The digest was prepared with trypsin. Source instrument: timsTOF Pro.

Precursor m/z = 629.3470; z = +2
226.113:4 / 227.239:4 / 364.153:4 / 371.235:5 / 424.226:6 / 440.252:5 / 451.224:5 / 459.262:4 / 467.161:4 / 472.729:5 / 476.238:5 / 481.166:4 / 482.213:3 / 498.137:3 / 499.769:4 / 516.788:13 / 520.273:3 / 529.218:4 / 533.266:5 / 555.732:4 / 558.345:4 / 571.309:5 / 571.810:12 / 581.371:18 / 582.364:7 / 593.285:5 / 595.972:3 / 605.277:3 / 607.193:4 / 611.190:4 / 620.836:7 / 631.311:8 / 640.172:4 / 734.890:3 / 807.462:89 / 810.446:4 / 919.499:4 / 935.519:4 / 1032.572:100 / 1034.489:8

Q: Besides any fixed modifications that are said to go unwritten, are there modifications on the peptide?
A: No modification to report.

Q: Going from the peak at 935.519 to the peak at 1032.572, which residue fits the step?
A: Subtraction gives 97.053, which matches the residue mass of proline (P) (97.053).

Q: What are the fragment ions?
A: b2 at 226.11, y3 at 371.24, b4 at 451.22, y8-H2O++ at 459.26, y9++ at 516.79, y10-H2O++ at 571.81, y5 at 581.37, p-NH3++ at 620.84, y7 at 807.46, y8 at 935.52, y9 at 1032.57

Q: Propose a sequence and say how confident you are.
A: PQPQPEPIPVR
Confidence: 99%

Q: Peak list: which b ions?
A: b2 and b4.

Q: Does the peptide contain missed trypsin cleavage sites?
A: Missed sites: 0.